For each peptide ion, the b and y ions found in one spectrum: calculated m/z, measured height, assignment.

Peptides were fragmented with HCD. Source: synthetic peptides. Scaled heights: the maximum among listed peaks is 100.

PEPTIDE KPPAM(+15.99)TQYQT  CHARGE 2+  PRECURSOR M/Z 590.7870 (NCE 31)
120.066	24 [y1],
226.155	18 [b2],
248.124	24 [y2],
385.697	23 [b7^2],
467.229	24 [b8^2],
541.280	16 [b5],
770.387	100 [b7],
933.450	84 [b8],
1061.508	12 [b9]

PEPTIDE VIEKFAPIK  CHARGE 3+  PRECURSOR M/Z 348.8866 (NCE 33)
147.113	61 [y1],
179.128	5 [y3^2],
213.160	6 [b2],
260.197	19 [y2],
352.229	5 [y6^2],
357.250	100 [y3],
416.750	1 [y7^2],
428.287	37 [y4],
473.292	1 [y8^2],
575.355	33 [y5],
617.366	2 [b5],
688.403	2 [b6],
703.450	21 [y6],
832.493	15 [y7]

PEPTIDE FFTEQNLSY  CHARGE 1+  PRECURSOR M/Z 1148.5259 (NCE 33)
182.081	5 [y1],
269.113	25 [y2],
295.144	100 [b2],
396.192	60 [b3],
496.240	4 [y4],
525.234	35 [b4],
624.299	4 [y5],
653.293	44 [b5],
767.336	37 [b6],
880.420	38 [b7]